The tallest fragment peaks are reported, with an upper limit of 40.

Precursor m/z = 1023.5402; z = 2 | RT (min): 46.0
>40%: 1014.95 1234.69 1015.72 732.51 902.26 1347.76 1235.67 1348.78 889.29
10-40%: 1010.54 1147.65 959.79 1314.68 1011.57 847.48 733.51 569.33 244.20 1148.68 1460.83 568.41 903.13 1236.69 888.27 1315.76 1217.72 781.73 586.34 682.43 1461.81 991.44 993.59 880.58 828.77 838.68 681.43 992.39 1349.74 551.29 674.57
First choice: LGVTNTIISHYDGRQFPK
P(correct): 0.99
Molecular formula: C92H144N26O27 | Calculated monoisotopic mass: 2045.0694 Da | Precursor error: -1.7 ppm | Observed mass: 2045.066 Da | Stretches of unproven order: L1-V3, G13-Q15, P17-K18
Fragment annotation: {"y2": 244.20, "b6-H2O": 568.41, "b6-NH3": 569.33, "b6": 586.34, "y11++": 674.57, "b7-H2O": 681.43, "b7-NH3": 682.43, "y6": 732.51, "y6 13C": 733.51, "y13++": 781.73, "b15++": 828.77, "y14++": 838.68, "y7": 847.48, "y15++": 889.29, "b16++": 902.26, "y8-NH3": 993.59, "y8": 1010.54, "y8 13C": 1011.57, "parent-H2O++": 1014.95, "y9": 1147.65, "y9 13C": 1148.68, "y10-NH3": 1217.72, "y10": 1234.69, "y10 13C": 1235.67, "b12": 1314.68, "b12 13C": 1315.76, "y11": 1347.76, "y11 13C": 1348.78, "y12": 1460.83, "y12 13C": 1461.81}

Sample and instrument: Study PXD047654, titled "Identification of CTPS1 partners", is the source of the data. This one is from Homo sapiens. Conditions of this sample: strain: HEK293T; material: cells; extract: GFP-Trap immunoprecipitate, on-bead tryptic digest. The protein sample was treated with trypsin for digestion. The spectra come from Orbitrap Fusion, and fragmentation was by HCD. Low-resolution MS/MS; allow 0.5 m/z on fragment masses.